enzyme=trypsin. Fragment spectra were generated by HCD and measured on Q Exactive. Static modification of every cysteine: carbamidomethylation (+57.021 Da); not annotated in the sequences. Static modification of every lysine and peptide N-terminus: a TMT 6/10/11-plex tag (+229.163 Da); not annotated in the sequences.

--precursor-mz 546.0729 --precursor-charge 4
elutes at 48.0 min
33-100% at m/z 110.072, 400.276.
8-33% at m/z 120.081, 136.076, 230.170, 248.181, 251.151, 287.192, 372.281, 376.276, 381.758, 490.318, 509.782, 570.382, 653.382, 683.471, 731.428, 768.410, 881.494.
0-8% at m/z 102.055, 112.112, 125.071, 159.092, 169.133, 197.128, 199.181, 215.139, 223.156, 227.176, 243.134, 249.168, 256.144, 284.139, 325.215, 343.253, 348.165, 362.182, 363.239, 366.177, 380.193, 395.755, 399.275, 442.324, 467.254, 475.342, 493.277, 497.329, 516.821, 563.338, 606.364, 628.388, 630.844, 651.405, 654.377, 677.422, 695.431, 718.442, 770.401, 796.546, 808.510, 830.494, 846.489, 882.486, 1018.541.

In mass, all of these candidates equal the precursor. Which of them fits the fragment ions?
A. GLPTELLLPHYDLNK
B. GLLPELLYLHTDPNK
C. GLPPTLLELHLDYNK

C. Count the b and y ions that match: 10 for A, 5 for B and 13 for C.

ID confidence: 99%
Peak labels: 400.276: b2, 110.072: Imm-H, 376.276: y1, 768.410: y4, 230.170: cleaved tag, 372.281: a2, 881.494: y5, 653.382: y3, 287.192: b1, 490.318: y2, 251.151: internal LH, 509.782: y6++, 136.076: Imm-Y, 695.431: b5, 677.422: b5-H2O, 223.156: internal LH-CO, 215.139: internal TL, 243.134: internal LE, 102.055: Imm-E, 497.329: b3, 380.193: internal ELH, 199.181: internal LL-CO, 362.182: internal ELH-H2O, 227.176: internal LL, 493.277: internal LELH, 630.844: y8++, 366.177: internal HLD, 197.128: internal TL-H2O, 808.510: b6, 846.489: b13++